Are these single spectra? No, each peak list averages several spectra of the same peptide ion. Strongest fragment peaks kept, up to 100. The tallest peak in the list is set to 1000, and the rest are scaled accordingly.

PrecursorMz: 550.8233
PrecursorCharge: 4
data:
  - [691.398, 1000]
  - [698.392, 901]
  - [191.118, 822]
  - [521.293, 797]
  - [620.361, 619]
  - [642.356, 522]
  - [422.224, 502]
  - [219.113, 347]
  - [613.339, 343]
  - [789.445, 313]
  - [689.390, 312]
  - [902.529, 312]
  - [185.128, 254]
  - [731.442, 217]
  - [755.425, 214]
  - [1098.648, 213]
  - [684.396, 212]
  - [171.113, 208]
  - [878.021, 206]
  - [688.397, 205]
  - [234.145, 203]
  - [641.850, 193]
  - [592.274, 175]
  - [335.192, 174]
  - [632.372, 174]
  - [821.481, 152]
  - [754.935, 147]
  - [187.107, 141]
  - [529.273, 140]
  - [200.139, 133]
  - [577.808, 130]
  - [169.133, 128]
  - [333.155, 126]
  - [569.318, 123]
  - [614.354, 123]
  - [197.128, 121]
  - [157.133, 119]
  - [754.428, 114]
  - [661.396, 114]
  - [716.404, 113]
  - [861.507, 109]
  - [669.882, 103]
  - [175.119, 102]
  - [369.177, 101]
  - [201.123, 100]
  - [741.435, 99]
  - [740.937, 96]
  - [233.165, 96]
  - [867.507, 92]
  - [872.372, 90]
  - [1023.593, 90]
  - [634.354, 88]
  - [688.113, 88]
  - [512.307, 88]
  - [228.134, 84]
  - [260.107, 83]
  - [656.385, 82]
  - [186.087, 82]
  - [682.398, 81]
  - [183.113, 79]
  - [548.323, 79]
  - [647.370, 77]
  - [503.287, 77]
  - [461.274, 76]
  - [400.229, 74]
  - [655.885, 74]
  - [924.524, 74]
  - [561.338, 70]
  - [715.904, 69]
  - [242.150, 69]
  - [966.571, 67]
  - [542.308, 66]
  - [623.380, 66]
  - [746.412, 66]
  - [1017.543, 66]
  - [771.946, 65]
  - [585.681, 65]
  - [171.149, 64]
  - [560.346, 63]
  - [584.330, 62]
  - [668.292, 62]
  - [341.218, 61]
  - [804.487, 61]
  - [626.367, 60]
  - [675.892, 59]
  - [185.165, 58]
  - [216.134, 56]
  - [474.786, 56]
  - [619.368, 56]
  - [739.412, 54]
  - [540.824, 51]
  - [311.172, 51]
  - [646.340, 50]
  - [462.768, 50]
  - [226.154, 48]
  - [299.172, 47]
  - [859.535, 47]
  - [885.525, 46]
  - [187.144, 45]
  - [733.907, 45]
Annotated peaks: 175.119 (y1+) | 561.338 (y5+) | 632.372 (y6+) | 731.442 (y7+) | 859.535 (y8+) | 771.946 (y13++) | 821.481 (y14++) | 878.021 (y15++) | 585.681 (y15+++) | 623.380 (y16+++) | 661.396 (y17+++) | 219.113 (b2+) | 333.155 (b3+) | 191.118 (a2+)
Top hit: AFNLLVVRYQHKVASLVSR
Estimated probability: 99%
Lower-ranked matches: none found
Modifications: none
Chemical formula: C101H166N30O25
Explained intensity: 16%

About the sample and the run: The sample was obtained from Escherichia coli. Fragmentation: HCD.